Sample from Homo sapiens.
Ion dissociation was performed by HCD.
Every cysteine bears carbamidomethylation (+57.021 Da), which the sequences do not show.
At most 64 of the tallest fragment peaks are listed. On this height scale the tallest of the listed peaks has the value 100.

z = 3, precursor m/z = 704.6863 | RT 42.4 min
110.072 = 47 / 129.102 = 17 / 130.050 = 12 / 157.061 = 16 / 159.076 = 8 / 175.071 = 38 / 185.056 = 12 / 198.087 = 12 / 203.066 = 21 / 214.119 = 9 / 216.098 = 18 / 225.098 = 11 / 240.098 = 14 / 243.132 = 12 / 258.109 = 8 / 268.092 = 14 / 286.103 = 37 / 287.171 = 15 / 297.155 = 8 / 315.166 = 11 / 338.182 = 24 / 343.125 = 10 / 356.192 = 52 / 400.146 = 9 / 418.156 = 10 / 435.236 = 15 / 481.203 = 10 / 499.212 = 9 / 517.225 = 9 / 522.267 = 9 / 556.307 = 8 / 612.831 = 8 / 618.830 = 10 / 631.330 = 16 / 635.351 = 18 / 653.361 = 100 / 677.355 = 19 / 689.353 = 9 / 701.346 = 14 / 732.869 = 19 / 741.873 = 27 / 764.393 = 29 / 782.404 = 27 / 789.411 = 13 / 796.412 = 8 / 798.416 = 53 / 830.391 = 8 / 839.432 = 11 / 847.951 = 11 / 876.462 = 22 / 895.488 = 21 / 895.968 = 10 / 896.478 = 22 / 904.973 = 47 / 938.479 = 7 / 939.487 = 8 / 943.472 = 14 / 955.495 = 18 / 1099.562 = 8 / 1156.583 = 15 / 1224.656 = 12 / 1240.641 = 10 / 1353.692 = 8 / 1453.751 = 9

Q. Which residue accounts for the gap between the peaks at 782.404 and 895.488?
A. Measured gap 113.084 versus residue mass 113.084: a match to leucine or isoleucine (L/I).

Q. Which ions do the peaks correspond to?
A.
- y6, 653.361
- y14++, 798.416
- y3, 356.192
- y17++, 904.973
- immonium H, 110.072
- a2, 175.071
- b3-H2O, 286.103
- y7-H2O, 764.393
- y7, 782.404
- y13++, 741.873
- y3-H2O, 338.182
- y16++, 876.462
- y8, 895.488
- b2, 203.066
- y12++, 677.355
- y13-H2O++, 732.869
- int(TGG), 216.098
- y6-H2O, 635.351
- y18++, 955.495
- int(PSLH), 435.236
- y14-H2O++, 789.411
- y11, 1224.656
- b2-H2O, 185.056
- int(LE), 243.132
- int(TGG-H2O), 198.087
- int(TGGV), 315.166
- y15++, 847.951
- int(HS), 225.098
- y15-NH3++, 839.432
- b4-H2O, 343.125
- b5, 418.156
- y17-H2O++, 895.968
- int(GGV), 214.119
- b5-H2O, 400.146
- b6-H2O, 499.212
- b6, 517.225
- int(PSLHS), 522.267
- int(TG), 159.076
- y12, 1353.692
- y11++, 612.831
- y5, 556.307

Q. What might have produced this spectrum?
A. DSTGGVLEESNKIEPSLHSL, 0.99

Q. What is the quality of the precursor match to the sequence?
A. Calculation gives m/z 704.6867, hence an error of -0.6 ppm.

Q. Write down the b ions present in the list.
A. b2, b5 and b6.

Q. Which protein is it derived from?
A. Protein-lysine methyltransferase METTL21C (METTL21C, Q5VZV1), residues 36 to 55.

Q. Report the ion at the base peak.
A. m/z 653.361 is identified as y6, representing the last 6 residues (PSLHSL), charge 1+.